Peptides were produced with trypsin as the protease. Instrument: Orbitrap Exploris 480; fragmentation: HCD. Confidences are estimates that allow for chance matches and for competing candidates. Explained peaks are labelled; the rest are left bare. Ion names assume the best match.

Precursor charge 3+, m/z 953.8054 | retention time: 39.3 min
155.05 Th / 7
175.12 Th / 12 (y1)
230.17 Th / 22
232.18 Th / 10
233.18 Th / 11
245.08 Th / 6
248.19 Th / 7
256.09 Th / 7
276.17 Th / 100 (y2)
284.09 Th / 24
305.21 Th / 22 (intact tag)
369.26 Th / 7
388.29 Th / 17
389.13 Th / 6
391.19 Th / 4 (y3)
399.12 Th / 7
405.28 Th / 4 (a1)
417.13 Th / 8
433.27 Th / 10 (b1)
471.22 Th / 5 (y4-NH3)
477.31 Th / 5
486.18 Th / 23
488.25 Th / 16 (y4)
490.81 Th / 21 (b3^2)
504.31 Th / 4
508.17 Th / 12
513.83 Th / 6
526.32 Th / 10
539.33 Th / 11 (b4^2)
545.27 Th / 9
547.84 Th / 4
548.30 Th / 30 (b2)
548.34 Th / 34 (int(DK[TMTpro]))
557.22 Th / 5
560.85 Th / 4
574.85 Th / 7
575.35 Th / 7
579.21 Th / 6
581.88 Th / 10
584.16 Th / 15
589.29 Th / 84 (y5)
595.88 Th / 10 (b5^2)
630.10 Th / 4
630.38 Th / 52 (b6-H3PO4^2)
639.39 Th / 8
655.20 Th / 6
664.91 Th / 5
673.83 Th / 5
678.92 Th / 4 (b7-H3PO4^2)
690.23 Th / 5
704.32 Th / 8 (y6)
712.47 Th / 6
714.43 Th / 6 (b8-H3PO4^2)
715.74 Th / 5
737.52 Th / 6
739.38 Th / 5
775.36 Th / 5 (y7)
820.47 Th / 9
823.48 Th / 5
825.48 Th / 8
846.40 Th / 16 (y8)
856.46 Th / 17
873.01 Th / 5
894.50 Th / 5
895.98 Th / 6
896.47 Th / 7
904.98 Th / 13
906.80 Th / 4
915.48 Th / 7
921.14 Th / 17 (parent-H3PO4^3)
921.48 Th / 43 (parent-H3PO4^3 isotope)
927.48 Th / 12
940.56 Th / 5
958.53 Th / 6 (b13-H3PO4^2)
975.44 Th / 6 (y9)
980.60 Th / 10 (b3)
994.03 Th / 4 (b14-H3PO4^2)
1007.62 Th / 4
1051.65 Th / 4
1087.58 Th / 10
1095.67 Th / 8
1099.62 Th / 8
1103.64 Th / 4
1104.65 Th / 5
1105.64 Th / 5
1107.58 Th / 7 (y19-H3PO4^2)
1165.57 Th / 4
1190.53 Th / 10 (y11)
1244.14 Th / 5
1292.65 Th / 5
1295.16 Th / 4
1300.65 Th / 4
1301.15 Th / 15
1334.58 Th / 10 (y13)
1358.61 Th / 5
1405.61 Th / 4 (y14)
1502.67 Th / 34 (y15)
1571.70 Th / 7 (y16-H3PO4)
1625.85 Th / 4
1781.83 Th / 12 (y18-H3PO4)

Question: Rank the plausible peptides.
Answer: {"[TMTpro]-QDK[TMTpro]PLS[Phospho]PAGSSQEAADTPDTR": "confident, 99%"}